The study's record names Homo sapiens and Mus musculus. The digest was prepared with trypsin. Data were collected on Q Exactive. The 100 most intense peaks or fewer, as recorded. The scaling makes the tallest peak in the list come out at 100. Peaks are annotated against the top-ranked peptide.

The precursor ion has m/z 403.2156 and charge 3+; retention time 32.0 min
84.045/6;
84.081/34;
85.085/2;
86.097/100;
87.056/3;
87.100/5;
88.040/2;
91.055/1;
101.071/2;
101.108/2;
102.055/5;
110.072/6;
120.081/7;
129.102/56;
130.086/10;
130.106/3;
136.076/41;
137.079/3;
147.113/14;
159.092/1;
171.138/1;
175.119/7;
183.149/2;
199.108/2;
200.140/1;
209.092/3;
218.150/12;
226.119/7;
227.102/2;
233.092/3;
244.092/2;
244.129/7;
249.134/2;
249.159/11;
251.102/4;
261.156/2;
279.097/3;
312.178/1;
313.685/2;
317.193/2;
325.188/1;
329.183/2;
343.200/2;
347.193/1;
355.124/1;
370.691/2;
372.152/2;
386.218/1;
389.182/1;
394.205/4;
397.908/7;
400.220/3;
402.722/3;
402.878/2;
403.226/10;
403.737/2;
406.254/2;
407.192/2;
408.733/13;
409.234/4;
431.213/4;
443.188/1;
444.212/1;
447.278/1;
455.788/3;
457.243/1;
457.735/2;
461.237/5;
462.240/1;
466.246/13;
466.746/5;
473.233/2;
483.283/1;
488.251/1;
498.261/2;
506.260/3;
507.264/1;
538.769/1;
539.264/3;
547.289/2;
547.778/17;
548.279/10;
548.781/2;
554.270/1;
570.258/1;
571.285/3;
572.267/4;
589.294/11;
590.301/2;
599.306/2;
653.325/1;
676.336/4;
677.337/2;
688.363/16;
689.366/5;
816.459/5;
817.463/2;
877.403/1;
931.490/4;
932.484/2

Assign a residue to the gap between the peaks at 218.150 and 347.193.
The residue matching the gap of 129.043 is glutamate (E), residue mass 129.043.

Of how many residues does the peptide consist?
Its length is 10 residues.

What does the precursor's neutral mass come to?
Evaluating 3 × (m/z − 1.00728) gives 1206.625 Da.

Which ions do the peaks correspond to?
147.113 = y1 +K; 218.150 = y2 +A; 347.193 = y3 +E; 461.237 = y4 +N; 589.294 = y5 +Q; 688.363 = y6 +V; 816.459 = y7 +K; 408.733 = y7++; 931.490 = y8 +D; 466.246 = y8++; 547.778 = y9++ +Y; 129.102 = y1-H2O; 130.086 = y1-NH3; 200.140 = y2-H2O; 329.183 = y3-H2O; 444.212 = y4-NH3; 571.285 = y5-H2O; 572.267 = y5-NH3; 400.220 = y7-NH3++; 457.243 = y8-H2O++; 457.735 = y8-NH3++; 538.769 = y9-H2O++; 539.264 = y9-NH3++; 249.159 = a2; 244.092 = int NE; 244.129 = int DK; 251.102 = int YD-CO; 279.097 = int YD; 343.200 = int DKV; 372.152 = int QNE; 407.192 = int YDK; 443.188 = int QNEA; 506.260 = int YDKV; 84.045 = imm. E-H2O; 84.081 = imm. K-NH3; 86.097 = imm. L/I; 87.056 = imm. N; 88.040 = imm. D; 101.071 = imm. Q; 101.108 = imm. K; 102.055 = imm. E; 136.076 = imm. Y; 85.085 = imm. K-NH3 iso1; 87.100 = imm. L/I iso1; 130.106 = y1-H2O iso1; 137.079 = imm. Y iso1; 409.234 = y7++ iso1; 462.240 = y4 iso1; 466.746 = y8++ iso1; 507.264 = int YDKV iso1; 548.279 = y9++ iso1; 548.781 = y9++ iso2; 590.301 = y5 iso1; 689.366 = y6 iso1; 817.463 = y7 iso1

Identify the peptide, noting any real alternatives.
IYDKVQNEAK
Estimated confidence: 0.99

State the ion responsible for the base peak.
For m/z 86.097, the assignment is imm. L/I: the immonium ion of leucine or isoleucine.

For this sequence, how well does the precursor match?
Theoretical m/z = 403.2154, thus error = +0.4 ppm.

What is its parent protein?
Long-chain-fatty-acid--CoA ligase 5 (ACSL5, Q9ULC5, Homo sapiens), residues 358 to 367.